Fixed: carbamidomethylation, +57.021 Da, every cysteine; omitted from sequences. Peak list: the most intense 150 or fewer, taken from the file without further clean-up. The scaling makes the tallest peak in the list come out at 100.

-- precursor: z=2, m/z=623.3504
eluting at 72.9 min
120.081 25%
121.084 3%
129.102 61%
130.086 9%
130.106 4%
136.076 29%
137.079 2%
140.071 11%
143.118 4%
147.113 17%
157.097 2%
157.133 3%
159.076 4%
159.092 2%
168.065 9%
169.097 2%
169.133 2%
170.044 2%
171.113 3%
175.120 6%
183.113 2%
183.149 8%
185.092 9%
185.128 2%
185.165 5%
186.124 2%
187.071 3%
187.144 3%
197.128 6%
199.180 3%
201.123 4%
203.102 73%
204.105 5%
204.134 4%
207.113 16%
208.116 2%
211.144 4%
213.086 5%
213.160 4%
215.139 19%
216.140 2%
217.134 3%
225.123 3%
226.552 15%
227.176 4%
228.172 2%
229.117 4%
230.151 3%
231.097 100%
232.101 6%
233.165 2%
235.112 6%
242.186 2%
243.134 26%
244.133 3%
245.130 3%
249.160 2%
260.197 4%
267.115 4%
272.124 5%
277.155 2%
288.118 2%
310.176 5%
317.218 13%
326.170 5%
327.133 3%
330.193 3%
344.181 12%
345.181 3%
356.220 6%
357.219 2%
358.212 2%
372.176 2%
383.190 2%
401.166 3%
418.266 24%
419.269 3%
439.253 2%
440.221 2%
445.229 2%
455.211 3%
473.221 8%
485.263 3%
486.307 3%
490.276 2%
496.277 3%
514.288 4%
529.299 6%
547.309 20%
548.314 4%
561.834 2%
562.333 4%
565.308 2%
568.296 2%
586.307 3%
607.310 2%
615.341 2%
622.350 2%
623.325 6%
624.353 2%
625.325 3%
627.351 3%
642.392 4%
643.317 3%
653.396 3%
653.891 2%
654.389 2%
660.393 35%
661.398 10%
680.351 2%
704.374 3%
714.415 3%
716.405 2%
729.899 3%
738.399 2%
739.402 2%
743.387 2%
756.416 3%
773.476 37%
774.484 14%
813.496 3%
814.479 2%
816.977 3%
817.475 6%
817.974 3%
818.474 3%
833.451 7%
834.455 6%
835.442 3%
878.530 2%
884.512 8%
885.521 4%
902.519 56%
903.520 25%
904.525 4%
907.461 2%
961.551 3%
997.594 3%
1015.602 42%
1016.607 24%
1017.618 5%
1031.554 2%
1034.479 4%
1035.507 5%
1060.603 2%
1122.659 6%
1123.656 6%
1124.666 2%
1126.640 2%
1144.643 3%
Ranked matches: {"TEIEILETGLK": "high, 99%"}
PTMs: none; Chemical formula: C55H96N12O20; Precursor mass error: -0.1 ppm; Backbone bonds with an ion: 10 of 10; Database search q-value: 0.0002; Taxon: Fervidobacterium pennivorans; Residues whose order the peaks leave open: none
Peaks accounted for: 231.097 b2, 203.102 a2, 129.102 y1-H2O, 902.519 y8, 1015.602 y9, 773.476 y7, 660.393 y6, 243.134 int. EI, 903.520 y8 iso1, 1016.607 y9 iso1, 418.266 y4, 547.309 y5, 215.139 int. EI-CO, 147.113 y1, 774.484 y7 iso1, 317.218 y3, 344.181 b3, 661.398 y6 iso1, 130.086 y1-NH3, 884.512 y8-H2O, 473.221 b4, 356.220 int. IEI, 232.101 b2 iso1, 529.299 y5-H2O, 204.105 a2 iso1, 213.086 b2-H2O, 326.170 b3-H2O, 1017.618 y9 iso2, 548.314 y5 iso1, 143.118 int. GL-CO, 260.197 y2, 885.521 y8-H2O iso1, 904.525 y8 iso2, 159.076 int. TG, 227.176 int. IL, 130.106 y1-H2O iso1, 419.269 y4 iso1, 455.211 b4-H2O, 171.113 int. GL, 199.180 int. IL-CO, 586.307 b5, 345.181 b3 iso1, 1144.643 y10, 485.263 int. EIEI, 997.594 y9-H2O, 225.123 int. EI-H2O, 568.296 b5-H2O, 216.140 int. EI-CO iso1, 445.229 a4, 372.176 int. EIE, 1126.640 y10-H2O, 242.186 y2-H2O, 288.118 int. ETG

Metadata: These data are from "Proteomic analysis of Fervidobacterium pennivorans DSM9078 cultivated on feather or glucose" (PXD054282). This sample is of Fervidobacterium pennivorans DSM 9078 origin. Sample conditions: strain: DSM 9078; genome: CP003260. Cleavage enzyme: trypsin. MS instrument: Orbitrap Exploris 480.